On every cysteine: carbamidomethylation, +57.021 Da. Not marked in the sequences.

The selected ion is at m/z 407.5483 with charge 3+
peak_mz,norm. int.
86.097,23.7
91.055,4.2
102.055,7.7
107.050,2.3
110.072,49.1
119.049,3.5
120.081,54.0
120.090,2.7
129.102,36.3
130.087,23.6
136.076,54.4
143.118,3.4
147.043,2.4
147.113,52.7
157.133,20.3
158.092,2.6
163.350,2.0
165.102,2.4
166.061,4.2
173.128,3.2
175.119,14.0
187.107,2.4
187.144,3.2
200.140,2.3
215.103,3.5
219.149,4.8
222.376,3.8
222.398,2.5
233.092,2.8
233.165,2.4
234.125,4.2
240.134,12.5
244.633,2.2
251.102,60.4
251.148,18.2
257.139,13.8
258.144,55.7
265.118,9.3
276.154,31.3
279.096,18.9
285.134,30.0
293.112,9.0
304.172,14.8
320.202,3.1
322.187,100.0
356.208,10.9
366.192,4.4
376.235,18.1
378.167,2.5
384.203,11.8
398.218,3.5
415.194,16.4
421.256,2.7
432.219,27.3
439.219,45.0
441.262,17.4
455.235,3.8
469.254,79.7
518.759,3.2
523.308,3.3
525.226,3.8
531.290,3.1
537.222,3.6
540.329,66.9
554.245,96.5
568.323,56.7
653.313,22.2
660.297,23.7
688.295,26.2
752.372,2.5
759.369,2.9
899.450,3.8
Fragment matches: 147.113 y1 +K, 276.154 y2 +E, 439.219 y3 +Y, 554.245 y4 +D, 653.313 y5 +V, 899.450 y7 +FV, 518.759 y8++ +H, 322.187 b3 +AIH, 469.254 b4 +F, 568.323 b5 +V, 129.102 y1-H2O, 130.087 y1-NH3, 258.144 y2-H2O, 537.222 y4-NH3, 157.133 a2, 441.262 a4, 540.329 a5, 187.107 VD-CO internal, 215.103 VD internal, 251.102 DY-CO internal, 251.148 IH internal, 257.139 HF-CO internal, 265.118 YE-CO internal, 279.096 DY internal, 285.134 HF internal, 293.112 YE internal, 378.167 VDY internal, 384.203 HFV internal, 398.218 IHF internal, 86.097 immonium L/I, 102.055 immonium E, 110.072 immonium H, 120.081 immonium F, 136.076 immonium Y
Peptide: AIHFVVDYEK
Estimated confidence: 99%
Molecular formula: C58H85N13O16; Monoisotopic mass: 1219.6237 Da; Error: -0.5 ppm; Matched intensity: 81%; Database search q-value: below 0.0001; Source protein: 4-aminobutyrate aminotransferase (BJF96_g9582, A0A2J8CPC2); Location: 33-42; Precursor neutral mass: 1219.623 Da

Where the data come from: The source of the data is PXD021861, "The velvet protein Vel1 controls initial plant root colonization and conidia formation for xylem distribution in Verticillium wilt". The sample was sourced from Verticillium dahliae JR2. Conditions of this sample: strain: JR2; material: mycelium; medium: potato dextrose medium; time: 72 h growth; extract: GFP-Trap affinity pull-down. The proteins had been digested by trypsin. Instrument: Q Exactive HF. Peaks come from MaxQuant's processed lists, in which most multiply charged fragments are given as 1+.